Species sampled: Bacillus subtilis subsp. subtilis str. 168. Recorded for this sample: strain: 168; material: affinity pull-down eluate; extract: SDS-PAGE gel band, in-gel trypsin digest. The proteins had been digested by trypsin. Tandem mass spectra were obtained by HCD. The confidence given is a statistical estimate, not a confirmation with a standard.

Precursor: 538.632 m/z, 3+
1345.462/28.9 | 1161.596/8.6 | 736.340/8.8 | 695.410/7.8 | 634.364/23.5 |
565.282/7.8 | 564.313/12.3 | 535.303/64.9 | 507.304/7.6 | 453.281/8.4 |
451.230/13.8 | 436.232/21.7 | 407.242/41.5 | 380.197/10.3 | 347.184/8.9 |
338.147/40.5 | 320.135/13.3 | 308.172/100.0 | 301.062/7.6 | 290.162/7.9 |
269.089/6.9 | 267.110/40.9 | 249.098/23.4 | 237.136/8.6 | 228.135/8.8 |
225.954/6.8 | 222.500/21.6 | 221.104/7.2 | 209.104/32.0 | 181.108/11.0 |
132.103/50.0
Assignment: VAHVQVGNNLEHALL (very strong)
Modified residues: none | Elemental formula: C71H116N22O21 | Backbone bonds with an ion: 7 of 14 | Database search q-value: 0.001 | Neutral mass: 1612.874 Da | Peptide ends: one end was not made by the enzyme | Order not shown by the fragments: V1-H3, G7-N9, L10-E11, H12-L14
Fragment ions:
- 132.103: y1
- 181.108: internal AH-CO
- 209.104: internal AH
- 228.135: internal VQ
- 237.136: internal HV
- 249.098: internal EH-H2O
- 267.110: internal EH
- 290.162: b3-H2O
- 308.172: b3
- 320.135: internal EHA-H2O
- 338.147: internal EHA
- 380.197: internal LEH
- 407.242: b4
- 436.232: internal AHVQ
- 451.230: b9-H2O 2+
- 453.281: y4
- 507.304: a5
- 535.303: b5
- 564.313: y5-H2O
- 634.364: b6
- 695.410: y6
- 1161.596: b11